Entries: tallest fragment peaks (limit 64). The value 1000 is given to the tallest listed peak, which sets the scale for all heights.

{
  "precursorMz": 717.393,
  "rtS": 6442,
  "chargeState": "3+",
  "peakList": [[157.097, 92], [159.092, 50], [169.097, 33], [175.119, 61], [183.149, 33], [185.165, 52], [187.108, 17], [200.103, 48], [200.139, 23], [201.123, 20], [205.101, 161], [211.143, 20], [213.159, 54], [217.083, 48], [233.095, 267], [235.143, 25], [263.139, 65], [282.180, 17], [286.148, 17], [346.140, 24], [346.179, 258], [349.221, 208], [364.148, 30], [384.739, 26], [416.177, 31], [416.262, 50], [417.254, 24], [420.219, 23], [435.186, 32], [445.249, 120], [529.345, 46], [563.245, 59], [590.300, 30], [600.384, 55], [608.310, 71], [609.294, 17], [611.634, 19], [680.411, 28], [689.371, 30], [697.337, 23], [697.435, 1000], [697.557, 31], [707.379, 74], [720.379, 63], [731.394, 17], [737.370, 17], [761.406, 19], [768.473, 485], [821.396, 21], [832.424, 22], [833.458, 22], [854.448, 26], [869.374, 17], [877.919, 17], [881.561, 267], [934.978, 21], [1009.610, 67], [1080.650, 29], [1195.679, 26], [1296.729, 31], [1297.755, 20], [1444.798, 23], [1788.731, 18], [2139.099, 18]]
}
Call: TMLVYVFTDAQIAPALLQR
Confidence in the match: 99%
Formula: C99H160N24O27S
Monoisotopic mass: 2149.1605 Da
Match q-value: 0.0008
Protein's organism: Paracoccus denitrificans
Neutral mass: 2149.157 Da
Termini: one end was not made by the enzyme
Stretches of unproven order: T1-M2, L17-Q18
Labelled peaks: y1 175.119; y3 416.262; y4 529.345; y5 600.384; y6 697.435; y6^2+ 349.221; y7 768.473; y7^2+ 384.739; y8 881.561; y9 1009.610; y10 1080.650; y11 1195.679; y12 1296.729; b2 233.095; b3 346.179; b4 445.249; b5 608.310; b6 707.379; b7 854.448; y2-NH3 286.148; y6-NH3 680.411; b5-H2O 590.300; b6-H2O 689.371; a2 205.101; a4 417.254; internal-AP 169.097; internal-LV-CO 185.165; internal-AQ 200.103; internal-LV 213.159; internal-TD 217.083; internal-VY-CO 235.143; internal-VY 263.139; internal-IAP 282.180; internal-FTD-H2O 346.140; internal-FTD 364.148; internal-TDAQ 416.177; internal-FTDA 435.186

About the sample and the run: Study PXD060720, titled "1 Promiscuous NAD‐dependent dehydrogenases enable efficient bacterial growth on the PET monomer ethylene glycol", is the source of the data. Sampled organism(s): Paracoccus denitrificans SD1. Recorded for this sample: material: cells. The proteins underwent trypsin digestion. Data were collected with HCD fragmentation on Orbitrap Exploris 480.